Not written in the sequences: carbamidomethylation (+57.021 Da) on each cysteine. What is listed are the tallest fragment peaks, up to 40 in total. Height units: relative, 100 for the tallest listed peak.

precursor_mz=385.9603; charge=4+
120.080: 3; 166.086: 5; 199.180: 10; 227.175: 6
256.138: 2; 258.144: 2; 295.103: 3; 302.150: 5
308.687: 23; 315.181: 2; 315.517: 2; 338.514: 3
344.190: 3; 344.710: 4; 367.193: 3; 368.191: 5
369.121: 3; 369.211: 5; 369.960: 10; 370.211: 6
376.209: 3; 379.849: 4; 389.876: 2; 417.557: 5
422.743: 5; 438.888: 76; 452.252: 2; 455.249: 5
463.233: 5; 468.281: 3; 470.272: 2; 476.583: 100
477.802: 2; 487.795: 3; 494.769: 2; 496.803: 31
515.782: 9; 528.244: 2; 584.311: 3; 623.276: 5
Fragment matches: 199.180 = a2; 227.175 = b2; 256.138 = b4^2+; 308.687 = y4^2+; 344.190 = y7^3+; 369.960 = p-CH4SO^4+; 370.211 = p-CH4SO^4+ isotope; 389.876 = y8^3+; 422.743 = y6^2+; 438.888 = y9^3+; 463.233 = b7^2+; 476.583 = y10^3+; 515.782 = y7^2+; 584.311 = y8^2+
Putative peptide: ILM[+15.9949]HWVEVRRW
Match confidence: 99%
Close rivals: nothing close
Chemical formula: C72H109N21O15S
Mass error: -0.8 ppm
Matched intensity: 70%
Bond coverage: 6 of 10
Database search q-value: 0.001
Protein: Chlorophyll a-b binding protein, chloroplastic (LhcI-3, Q75VY8)
Residues: 127-137
Organism: Chlamydomonas reinhardtii
Neutral mass: 1539.812 Da

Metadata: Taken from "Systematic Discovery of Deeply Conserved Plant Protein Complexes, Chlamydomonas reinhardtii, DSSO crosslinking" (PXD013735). The origin of the sample is Chlamydomonas reinhardtii. Protease: chymotrypsin. Acquisition details: instrument Orbitrap Fusion Lumos, fragmentation CID.